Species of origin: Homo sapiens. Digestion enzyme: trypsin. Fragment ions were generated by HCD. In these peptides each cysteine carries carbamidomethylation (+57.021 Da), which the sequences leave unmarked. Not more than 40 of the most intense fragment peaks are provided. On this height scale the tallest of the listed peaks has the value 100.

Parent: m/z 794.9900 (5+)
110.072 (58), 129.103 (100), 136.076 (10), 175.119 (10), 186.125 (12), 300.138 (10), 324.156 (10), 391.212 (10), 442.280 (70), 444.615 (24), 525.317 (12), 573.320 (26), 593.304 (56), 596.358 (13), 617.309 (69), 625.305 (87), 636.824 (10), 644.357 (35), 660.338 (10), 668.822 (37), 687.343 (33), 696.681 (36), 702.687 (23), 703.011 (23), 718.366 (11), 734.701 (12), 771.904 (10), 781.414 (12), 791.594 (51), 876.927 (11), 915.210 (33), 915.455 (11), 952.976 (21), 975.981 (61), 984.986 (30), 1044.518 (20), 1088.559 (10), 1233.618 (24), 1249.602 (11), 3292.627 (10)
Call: EGKPINLSHREDLAYMNHIM[Oxidation]VSVSPPEEHAMPIGR
Certainty: fairly confident, 85%
Next best: -
Formula: C171H272N50O53S3; Precursor mass error: -3.8 ppm; Protein: Transcription factor ETV6 (ETV6, P41212); Position in protein: 300-334; Protein's organism: Homo sapiens; Order not shown by the fragments: E1-N17, M20-S24, P25-E28, P32-G34
Assigned peaks:
175.119 → y1 +R
442.280 → y4 +PIG
573.320 → y5 +M
644.357 → y6 +A
781.414 → y7 +H
391.212 → y7²⁺
1233.618 → y11
617.309 → y11²⁺
876.927 → y16²⁺
984.986 → b17²⁺
702.687 → b18³⁺ +H
771.904 → b14-H2O²⁺
975.981 → b17-H2O²⁺
1044.518 → b18-H2O²⁺
791.594 → prec-NH3⁵⁺
186.125 → internal-GK
300.138 → internal-AMP
324.156 → internal-PPE
110.072 → imm(H)
136.076 → imm(Y)